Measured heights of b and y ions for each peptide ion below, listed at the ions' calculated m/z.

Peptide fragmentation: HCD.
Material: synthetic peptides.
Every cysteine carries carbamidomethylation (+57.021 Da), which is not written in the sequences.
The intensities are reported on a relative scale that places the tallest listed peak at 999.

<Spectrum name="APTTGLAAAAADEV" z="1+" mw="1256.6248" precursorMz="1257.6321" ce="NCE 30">
<mz_array>428.214 541.298 575.267 612.335 683.372 754.409 825.446 896.484 1011.511 1140.553</mz_array>
<intensity_array>159 886 65 977 952 999 656 164 179 118</intensity_array>
<annotation>"b5" "b6" "y6" "b7" "b8" "b9" "b10" "b11" "b12" "b13"</annotation>
</Spectrum>

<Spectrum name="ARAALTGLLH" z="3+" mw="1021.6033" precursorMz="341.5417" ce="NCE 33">
<mz_array>156.077 228.146 269.161 299.183 370.220 382.245 439.266 483.304 540.314</mz_array>
<intensity_array>999 124 228 189 558 37 120 194 38</intensity_array>
<annotation>"y1" "b2" "y2" "b3" "b4" "y3" "y4" "b5" "y5"</annotation>
</Spectrum>

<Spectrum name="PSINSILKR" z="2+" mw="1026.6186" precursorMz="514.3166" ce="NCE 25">
<mz_array>175.119 185.092 298.176 303.214 412.219 416.298 422.274 465.790 529.382 612.335 616.414 730.457 843.541 853.514 930.573</mz_array>
<intensity_array>701 647 176 98 316 230 500 723 192 88 446 999 709 141 674</intensity_array>
<annotation>"y1" "b2" "b3" "y2" "b4" "y3" "y7(2+)" "y8(2+)" "y4" "b6" "y5" "y6" "y7" "b8" "y8"</annotation>
</Spectrum>

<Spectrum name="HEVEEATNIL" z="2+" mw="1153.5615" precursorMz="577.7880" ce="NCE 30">
<mz_array>132.102 245.186 267.109 312.635 348.153 366.177 398.677 455.699 495.220 512.241 624.262 695.299 796.347 910.390 1023.474</mz_array>
<intensity_array>211 148 113 58 70 122 116 66 96 151 396 629 259 999 87</intensity_array>
<annotation>"y1" "y2" "b2" "b5(2+)" "b6(2+)" "b3" "b7(2+)" "b8(2+)" "b4" "b9(2+)" "b5" "b6" "b7" "b8" "b9"</annotation>
</Spectrum>

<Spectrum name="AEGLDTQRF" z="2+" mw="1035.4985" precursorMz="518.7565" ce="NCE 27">
<mz_array>166.086 201.087 258.108 322.187 333.664 371.193 390.206 418.717 436.217 450.246 483.238 486.219 551.294 587.267 666.321 715.326 779.405 836.426 871.427 965.469</mz_array>
<intensity_array>20 421 257 48 5 45 8 24 21 78 39 31 242 6 632 4 120 999 10 21</intensity_array>
<annotation>"y1" "b2" "b3" "y2" "y5(2+)" "b4" "y6(2+)" "y7(2+)" "b8(2+)" "y3" "y8(2+)" "b5" "y4" "b6" "y5" "b7" "y6" "y7" "b8" "y8"</annotation>
</Spectrum>

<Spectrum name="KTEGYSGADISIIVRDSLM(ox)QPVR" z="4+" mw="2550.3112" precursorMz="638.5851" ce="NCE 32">
<mz_array>175.119 186.124 230.150 274.187 323.671 333.658 359.193 362.169 371.240 380.213 397.688 416.214 455.201 499.299 511.743 555.259 559.293 579.277 608.827 610.336 629.344 646.334 658.354 665.369 721.911 723.331 759.418 765.427 794.368 821.969 846.450 879.483 909.395 915.001 943.512 1022.479 1109.511 1222.595</mz_array>
<intensity_array>204 16 19 18 18 5 37 15 123 6 20 29 70 81 18 61 59 100 661 12 10 44 361 884 455 96 10 999 74 77 25 102 425 12 15 46 33 11</intensity_array>
<annotation>"y1" "y3(2+)" "b2" "y2" "y5(2+)" "b6(2+)" "b3" "b7(2+)" "y3" "y6(2+)" "b8(2+)" "b4" "b9(2+)" "y4" "b10(2+)" "b11(2+)" "y9(2+)" "b5" "y10(2+)" "y16(3+)" "y17(3+)" "y5" "y18(3+)" "y11(2+)" "y12(2+)" "b7" "y6" "y13(2+)" "b8" "y14(2+)" "y7" "y15(2+)" "b9" "y16(2+)" "y17(2+)" "b10" "b11" "b12"</annotation>
</Spectrum>

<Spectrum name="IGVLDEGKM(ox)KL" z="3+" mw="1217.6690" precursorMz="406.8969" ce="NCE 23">
<mz_array>132.102 171.113 260.197 270.181 296.678 361.199 407.232 418.713 475.255 498.292 524.789 544.294 553.300 592.349 627.335 721.391 836.418 949.502</mz_array>
<intensity_array>9 56 10 36 25 26 90 49 205 6 167 29 999 26 2 25 55 24</intensity_array>
<annotation>"y1" "b2" "y2" "b3" "y5(2+)" "y6(2+)" "y3" "y7(2+)" "y8(2+)" "b5" "y9(2+)" "b10(2+)" "y10(2+)" "y5" "b6" "y6" "y7" "y8"</annotation>
</Spectrum>

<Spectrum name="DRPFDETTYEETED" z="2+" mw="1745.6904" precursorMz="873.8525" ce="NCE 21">
<mz_array>263.087 272.135 364.135 493.178 516.257 563.246 622.220 627.767 631.283 692.289 742.812 760.326 785.284 807.334 861.374 886.331 962.421 987.379 1116.422 1125.485 1254.527 1383.570 1484.618</mz_array>
<intensity_array>485 432 999 449 92 74 455 420 161 875 914 204 262 955 362 138 574 92 75 771 569 552 262</intensity_array>
<annotation>"y2" "b2" "y3" "y4" "b4" "b9(2+)" "y5" "b10(2+)" "b5" "b11(2+)" "b12(2+)" "b6" "y6" "b13(2+)" "b7" "y7" "b8" "y8" "y9" "b9" "b10" "b11" "b12"</annotation>
</Spectrum>

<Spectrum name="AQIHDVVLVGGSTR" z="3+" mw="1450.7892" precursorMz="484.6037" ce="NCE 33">
<mz_array>175.119 182.103 200.103 210.614 239.124 276.167 283.140 288.659 313.187 332.674 363.199 382.208 420.220 438.751 450.246 477.242 565.273 570.312 576.310 664.341 689.394 763.410 788.462 876.494 887.531 1002.558</mz_array>
<intensity_array>59 2 23 3 2 14 12 33 6 16 29 11 149 6 35 999 107 3 315 190 77 259 6 98 1 3</intensity_array>
<annotation>"y1" "y3(2+)" "b2" "y4(2+)" "y5(2+)" "y2" "b5(2+)" "y6(2+)" "b3" "b6(2+)" "y3" "b7(2+)" "y4" "b8(2+)" "b4" "y5" "b5" "y11(2+)" "y6" "b6" "y7" "b7" "y8" "b8" "y9" "y10"</annotation>
</Spectrum>